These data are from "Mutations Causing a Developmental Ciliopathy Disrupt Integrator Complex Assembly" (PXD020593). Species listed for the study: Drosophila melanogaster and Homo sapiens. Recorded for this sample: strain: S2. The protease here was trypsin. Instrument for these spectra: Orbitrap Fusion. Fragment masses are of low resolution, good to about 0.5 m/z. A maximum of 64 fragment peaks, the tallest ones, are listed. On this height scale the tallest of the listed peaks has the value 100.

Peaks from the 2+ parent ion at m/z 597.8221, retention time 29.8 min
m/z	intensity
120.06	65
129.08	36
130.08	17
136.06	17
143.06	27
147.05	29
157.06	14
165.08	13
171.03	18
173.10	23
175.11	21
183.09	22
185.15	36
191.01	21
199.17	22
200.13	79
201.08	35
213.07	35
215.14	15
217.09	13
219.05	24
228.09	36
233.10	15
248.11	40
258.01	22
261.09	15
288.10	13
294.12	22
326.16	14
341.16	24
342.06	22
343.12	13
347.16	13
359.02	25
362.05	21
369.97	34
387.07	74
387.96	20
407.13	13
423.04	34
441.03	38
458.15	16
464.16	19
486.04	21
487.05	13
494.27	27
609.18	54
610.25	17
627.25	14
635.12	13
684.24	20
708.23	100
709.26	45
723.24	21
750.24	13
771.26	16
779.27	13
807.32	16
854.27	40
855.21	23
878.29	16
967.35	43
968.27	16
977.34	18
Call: NLLMC[+57.0215]VGLFK [high]
Error: -0.4 ppm; Explained intensity: 29%; Bonds covered: 7 of 9; Protein's organism: Drosophila melanogaster; Observed mass: 1193.630 Da; Residues whose order the peaks leave open: N1-L2, C5-V6
Interpreted peaks:
147.05: y1
294.12: y2
407.13: y3
464.16: y4
723.24: y6
854.27: y7
967.35: y8
228.09: b2
341.16: b3
129.08: y1-18
771.26: b7-17
200.13: a2
120.06: F immonium
855.21: y7 iso1
968.27: y8 iso1